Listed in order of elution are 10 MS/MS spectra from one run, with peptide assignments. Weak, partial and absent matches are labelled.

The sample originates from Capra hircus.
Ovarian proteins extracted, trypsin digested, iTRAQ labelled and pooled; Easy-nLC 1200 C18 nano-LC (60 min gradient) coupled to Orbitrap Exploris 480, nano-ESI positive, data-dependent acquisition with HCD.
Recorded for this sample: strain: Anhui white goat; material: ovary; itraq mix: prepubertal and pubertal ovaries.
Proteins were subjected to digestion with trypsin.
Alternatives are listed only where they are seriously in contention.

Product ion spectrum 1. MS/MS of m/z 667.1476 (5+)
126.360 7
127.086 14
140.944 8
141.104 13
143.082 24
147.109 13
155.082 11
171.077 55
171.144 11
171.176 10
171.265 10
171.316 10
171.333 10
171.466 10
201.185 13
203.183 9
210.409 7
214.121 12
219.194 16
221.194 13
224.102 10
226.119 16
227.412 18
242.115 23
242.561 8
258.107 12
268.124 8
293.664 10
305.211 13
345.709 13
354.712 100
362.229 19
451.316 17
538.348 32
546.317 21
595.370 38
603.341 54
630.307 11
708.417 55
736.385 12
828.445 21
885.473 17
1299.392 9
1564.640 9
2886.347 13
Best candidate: (itraq8)-GPSGPQGPSGPP(ox)GP(ox)K(itraq8)GNSGEP(ox)GAP(ox)GSK(itraq8) [very weak]; alternatively (itraq8)-GPSGPQGP(ox)SGPP(ox)GPK(itraq8)GNSGEP(ox)GAP(ox)GSK(itraq8) [very weak]; alternatively (itraq8)-GPSGPQGPSGP(ox)P(ox)GPK(itraq8)GNSGEP(ox)GAP(ox)GSK(itraq8) [very weak]
The fragments leave the site open.
Peak annotations under the best match: {"127.086": "internal GP-CO", "143.082": "internal P(ox)G-CO", "155.082": "internal GP", "171.077": "internal P(ox)G", "224.102": "internal PSG-H2O", "226.119": "internal PQ", "242.115": "internal PSG", "258.107": "internal P(ox)GS", "305.211": "tag ion", "345.709": "y4-H2O(2+)", "354.712": "y4(2+)", "362.229": "b1", "451.316": "y1", "538.348": "y2", "546.317": "b3", "595.370": "y3", "603.341": "b4", "708.417": "y4", "828.445": "b6", "885.473": "b7"}

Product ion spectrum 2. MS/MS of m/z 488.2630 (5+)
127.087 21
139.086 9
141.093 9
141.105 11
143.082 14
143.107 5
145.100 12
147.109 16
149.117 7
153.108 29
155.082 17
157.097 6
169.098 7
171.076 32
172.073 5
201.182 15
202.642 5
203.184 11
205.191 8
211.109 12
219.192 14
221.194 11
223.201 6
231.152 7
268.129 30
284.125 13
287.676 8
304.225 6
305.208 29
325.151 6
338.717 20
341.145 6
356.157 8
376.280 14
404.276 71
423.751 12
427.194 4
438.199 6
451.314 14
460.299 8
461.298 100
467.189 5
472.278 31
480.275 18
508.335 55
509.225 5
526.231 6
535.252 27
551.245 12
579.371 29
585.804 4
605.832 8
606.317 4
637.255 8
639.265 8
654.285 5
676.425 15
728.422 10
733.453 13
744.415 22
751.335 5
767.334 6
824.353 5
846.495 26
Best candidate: (itraq8)-VGP(ox)P(ox)GPSGNAGPP(ox)GPP(ox)GPAGK(itraq8) [weak]; alternatively (itraq8)-VGPP(ox)GP(ox)SGNAGPP(ox)GPP(ox)GPAGK(itraq8) [very weak]
The fragments leave the site open.
Peak annotations under the best match: {"127.087": "internal GP-CO", "143.082": "internal GP(ox)-CO", "155.082": "internal GP", "171.076": "internal GP(ox)", "268.129": "internal P(ox)GP", "284.125": "internal GP(ox)P(ox)", "305.208": "tag ion", "325.151": "internal GPP(ox)G", "338.717": "y4(2+)", "341.145": "internal GP(ox)P(ox)G", "356.157": "internal PSGN", "376.280": "a1", "404.276": "b1", "423.751": "y6(2+)", "427.194": "internal PSGNA", "438.199": "internal P(ox)GPP(ox)G", "451.314": "y1", "461.298": "b2", "472.278": "y7(2+)", "508.335": "y2", "579.371": "y3", "605.832": "y10(2+)", "676.425": "y4", "733.453": "y5", "744.415": "b5", "846.495": "y6"}

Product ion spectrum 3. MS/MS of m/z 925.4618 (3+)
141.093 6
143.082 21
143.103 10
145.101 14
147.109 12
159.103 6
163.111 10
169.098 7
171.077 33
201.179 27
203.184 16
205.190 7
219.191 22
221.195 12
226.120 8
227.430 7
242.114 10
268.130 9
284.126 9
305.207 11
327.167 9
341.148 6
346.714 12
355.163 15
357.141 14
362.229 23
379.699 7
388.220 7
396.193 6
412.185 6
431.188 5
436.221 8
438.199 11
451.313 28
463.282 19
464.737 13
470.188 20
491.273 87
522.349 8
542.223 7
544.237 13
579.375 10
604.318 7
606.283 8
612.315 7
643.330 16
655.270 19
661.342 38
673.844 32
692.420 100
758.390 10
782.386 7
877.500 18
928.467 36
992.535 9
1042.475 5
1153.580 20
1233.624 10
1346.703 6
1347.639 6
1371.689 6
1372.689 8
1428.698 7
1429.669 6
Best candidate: (itraq8)-GEP(ox)GPP(ox)GPAGFAGP(ox)P(ox)GADGQP(ox)GAK(itraq8) [moderate]
Peak annotations: {"143.082": "internal P(ox)G-CO", "169.098": "internal PA", "171.077": "internal P(ox)G", "242.114": "internal QP(ox)", "268.130": "internal P(ox)GP", "346.714": "y4(2+)", "357.141": "internal P(ox)GAD", "362.229": "b1", "438.199": "internal P(ox)GPP(ox)G", "451.313": "y1", "463.282": "a2", "470.188": "internal P(ox)P(ox)GAD", "491.273": "b2", "522.349": "y2", "579.375": "y3", "604.318": "b3", "643.330": "b4-H2O", "661.342": "b4", "673.844": "y11(2+)", "692.420": "y4", "758.390": "b5", "877.500": "y6", "928.467": "b7", "992.535": "y7", "1153.580": "b10", "1233.624": "y10", "1346.703": "y11", "1371.689": "b12", "1372.689": "b12 13C", "1428.698": "b13"}

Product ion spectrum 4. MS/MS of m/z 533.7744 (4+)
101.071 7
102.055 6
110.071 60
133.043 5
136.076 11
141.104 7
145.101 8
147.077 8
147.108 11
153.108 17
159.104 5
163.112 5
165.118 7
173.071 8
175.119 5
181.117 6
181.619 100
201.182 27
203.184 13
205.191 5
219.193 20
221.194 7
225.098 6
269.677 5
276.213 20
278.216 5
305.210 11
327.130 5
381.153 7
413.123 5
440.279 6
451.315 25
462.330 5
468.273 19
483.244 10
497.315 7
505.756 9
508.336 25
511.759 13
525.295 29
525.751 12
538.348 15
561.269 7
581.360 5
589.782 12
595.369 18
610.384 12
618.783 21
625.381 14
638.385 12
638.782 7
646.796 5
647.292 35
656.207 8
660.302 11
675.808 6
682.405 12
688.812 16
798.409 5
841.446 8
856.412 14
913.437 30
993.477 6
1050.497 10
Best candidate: (itraq8)-YIC(cam)D(cam)HQDTLSSK(itraq8) [very weak]; alternatively (itraq8)-YIC(cam)DH(cam)QDTLSSK(itraq8) [very weak]
The fragments leave the site open.
Peak annotations under the best match: {"101.071": "immonium Q", "110.071": "immonium H", "133.043": "immonium C(cam)", "136.076": "immonium Y", "269.677": "y2(2+)", "305.210": "tag ion", "381.153": "internal HQD", "440.279": "a1", "451.315": "y1", "468.273": "b1", "525.751": "b5(2+)", "538.348": "y2", "581.360": "b2", "589.782": "b6(2+)", "625.381": "y3", "638.782": "b7-NH3(2+)", "647.292": "b7(2+)", "688.812": "b8-H2O(2+)", "913.437": "b4", "1050.497": "b5"}

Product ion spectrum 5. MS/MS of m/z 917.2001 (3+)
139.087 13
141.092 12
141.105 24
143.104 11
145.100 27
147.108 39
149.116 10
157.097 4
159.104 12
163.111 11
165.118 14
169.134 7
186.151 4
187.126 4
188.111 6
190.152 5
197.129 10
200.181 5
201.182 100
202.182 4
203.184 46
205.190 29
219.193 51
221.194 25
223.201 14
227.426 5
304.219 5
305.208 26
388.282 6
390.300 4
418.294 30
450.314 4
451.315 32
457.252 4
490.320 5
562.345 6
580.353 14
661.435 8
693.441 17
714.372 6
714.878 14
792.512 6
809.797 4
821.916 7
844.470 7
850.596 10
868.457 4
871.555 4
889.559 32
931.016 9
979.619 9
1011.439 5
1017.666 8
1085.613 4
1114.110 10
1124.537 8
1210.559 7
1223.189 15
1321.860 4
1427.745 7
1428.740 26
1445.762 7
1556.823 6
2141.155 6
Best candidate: (itraq8)-LK(itraq8)EC(pam)C(cam)DK(itraq8)PVLEK(itraq8) [moderate]
Peak annotations: {"305.208": "tag ion", "390.300": "a1", "418.294": "b1", "451.315": "y1", "490.320": "b3(2+)", "562.345": "y2-H2O", "580.353": "y2", "661.435": "y6(2+)", "693.441": "y3", "714.878": "b6(2+)", "792.512": "y4", "850.596": "b2", "871.555": "y5-H2O", "889.559": "y5", "931.016": "b7(2+)", "979.619": "b3", "1085.613": "b10(2+)", "1321.860": "y6", "1428.740": "b6"}

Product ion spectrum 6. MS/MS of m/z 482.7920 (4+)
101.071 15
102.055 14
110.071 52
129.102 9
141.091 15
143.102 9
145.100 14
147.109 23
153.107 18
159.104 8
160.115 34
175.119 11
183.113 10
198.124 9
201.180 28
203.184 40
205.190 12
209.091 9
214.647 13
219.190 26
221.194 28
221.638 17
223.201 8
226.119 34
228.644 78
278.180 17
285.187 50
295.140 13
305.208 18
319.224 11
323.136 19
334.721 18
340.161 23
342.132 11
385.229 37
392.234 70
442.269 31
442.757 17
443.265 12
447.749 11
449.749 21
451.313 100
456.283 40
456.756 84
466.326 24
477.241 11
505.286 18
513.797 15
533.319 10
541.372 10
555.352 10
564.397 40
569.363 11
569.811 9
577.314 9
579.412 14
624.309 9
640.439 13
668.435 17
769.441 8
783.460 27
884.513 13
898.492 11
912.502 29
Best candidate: unknown

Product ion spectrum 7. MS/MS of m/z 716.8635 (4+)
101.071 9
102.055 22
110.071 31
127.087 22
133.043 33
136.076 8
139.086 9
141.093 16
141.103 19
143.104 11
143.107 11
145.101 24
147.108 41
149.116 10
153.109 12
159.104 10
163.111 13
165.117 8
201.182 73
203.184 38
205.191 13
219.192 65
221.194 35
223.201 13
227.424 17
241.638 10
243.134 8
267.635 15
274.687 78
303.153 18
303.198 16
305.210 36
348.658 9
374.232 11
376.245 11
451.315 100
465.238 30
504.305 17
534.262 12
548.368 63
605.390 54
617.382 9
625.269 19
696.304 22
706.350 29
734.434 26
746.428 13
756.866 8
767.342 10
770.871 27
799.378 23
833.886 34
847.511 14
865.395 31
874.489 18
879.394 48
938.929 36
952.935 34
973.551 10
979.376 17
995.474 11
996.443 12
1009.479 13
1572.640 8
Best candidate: (itraq8)-C(cam)C(cam)AAD(-h2o)DK(itraq8)EGC(cam)FLLEGPK(itraq8) [weak]; alternatively (itraq8)-C(cam)C(cam)AADD(-h2o)K(itraq8)EGC(cam)FLLEGPK(itraq8) [weak]
The fragments leave the site open.
Peak annotations under the best match: {"102.055": "immonium E", "133.043": "immonium C(cam)", "243.134": "internal LE", "274.687": "y2(2+)", "303.198": "y3(2+)", "305.210": "tag ion", "451.315": "y1", "465.238": "b1", "548.368": "y2", "605.390": "y3", "625.269": "b2", "696.304": "b3", "706.350": "b7(2+)", "734.434": "y4", "767.342": "b4", "770.871": "b8(2+)", "799.378": "b9(2+)", "847.511": "y5", "879.394": "b10(2+)", "952.935": "b11(2+)", "979.376": "b6", "1009.479": "b12(2+)"}

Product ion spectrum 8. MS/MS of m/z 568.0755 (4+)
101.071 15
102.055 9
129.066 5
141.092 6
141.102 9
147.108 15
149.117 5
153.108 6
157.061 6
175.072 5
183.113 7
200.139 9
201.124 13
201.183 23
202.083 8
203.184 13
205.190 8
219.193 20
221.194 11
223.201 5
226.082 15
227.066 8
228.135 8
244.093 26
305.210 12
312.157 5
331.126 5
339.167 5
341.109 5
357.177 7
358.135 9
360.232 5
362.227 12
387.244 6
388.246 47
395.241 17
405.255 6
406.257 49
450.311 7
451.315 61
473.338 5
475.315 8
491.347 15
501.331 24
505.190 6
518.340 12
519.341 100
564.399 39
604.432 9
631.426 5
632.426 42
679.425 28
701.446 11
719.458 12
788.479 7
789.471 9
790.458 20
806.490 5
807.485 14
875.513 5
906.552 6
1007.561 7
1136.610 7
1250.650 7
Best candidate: (itraq8)-TLISSSNENLVQN(deam)LK(itraq8) [very strong]
Molecular formula: C84[13C]14H169N25[15N]2O33; Organism: Capra hircus
Peak annotations: {"101.071": "immonium Q", "102.055": "immonium E", "157.061": "internal SS-H2O", "175.072": "internal SS", "183.113": "internal IS-H2O", "200.139": "internal NL-CO", "201.124": "internal IS", "202.083": "internal SN", "226.082": "internal NE-H2O", "228.135": "internal NL", "244.093": "internal NE", "305.210": "tag ion", "331.126": "internal SNE", "339.167": "internal ENL-H2O", "357.177": "internal ENL", "358.135": "internal NEN", "406.257": "b1", "451.315": "y1", "491.347": "a2", "501.331": "b2-H2O", "519.341": "b2", "564.399": "y2", "604.432": "a3", "632.426": "b3", "679.425": "y3", "701.446": "b4-H2O", "719.458": "b4", "788.479": "b5-H2O", "789.471": "y4-H2O", "790.458": "y4-NH3", "806.490": "b5", "807.485": "y4", "875.513": "b6-H2O", "906.552": "y5", "1007.561": "b7", "1136.610": "b8", "1250.650": "b9"}

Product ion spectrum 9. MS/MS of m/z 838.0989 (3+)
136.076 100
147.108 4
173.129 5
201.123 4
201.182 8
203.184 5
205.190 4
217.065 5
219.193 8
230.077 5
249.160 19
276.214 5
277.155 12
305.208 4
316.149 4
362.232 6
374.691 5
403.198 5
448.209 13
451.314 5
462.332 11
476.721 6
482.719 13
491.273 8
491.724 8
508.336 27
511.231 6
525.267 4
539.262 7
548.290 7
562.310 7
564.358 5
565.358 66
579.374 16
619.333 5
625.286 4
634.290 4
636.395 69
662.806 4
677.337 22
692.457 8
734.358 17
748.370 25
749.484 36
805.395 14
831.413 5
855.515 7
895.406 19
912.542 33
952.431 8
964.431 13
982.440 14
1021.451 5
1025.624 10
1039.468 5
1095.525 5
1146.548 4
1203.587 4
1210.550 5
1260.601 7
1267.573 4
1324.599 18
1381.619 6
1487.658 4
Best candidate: unassigned

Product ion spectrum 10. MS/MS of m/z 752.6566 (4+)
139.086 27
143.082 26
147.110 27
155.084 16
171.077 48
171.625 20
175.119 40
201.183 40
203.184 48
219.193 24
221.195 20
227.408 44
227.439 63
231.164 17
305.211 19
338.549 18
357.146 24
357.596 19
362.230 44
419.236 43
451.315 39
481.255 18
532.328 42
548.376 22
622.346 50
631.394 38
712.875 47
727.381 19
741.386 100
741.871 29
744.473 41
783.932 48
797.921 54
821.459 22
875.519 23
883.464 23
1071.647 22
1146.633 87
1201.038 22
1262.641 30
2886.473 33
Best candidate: (itraq8)-GPP(ox)GRP(ox)GLP(ox)GADGLP(ox)GPP(ox)GTMLVLPFR [very weak]
Peak annotations: {"143.082": "internal P(ox)G-CO", "171.077": "internal P(ox)G", "175.119": "y1", "305.211": "tag ion", "362.230": "b1", "419.236": "y3", "532.328": "y4", "622.346": "y11(2+)", "631.394": "y5", "712.875": "b12(2+)", "741.386": "b13(2+)", "744.473": "y6", "783.932": "y15-NH3(2+)", "797.921": "b14(2+)", "875.519": "y7", "1146.633": "y10"}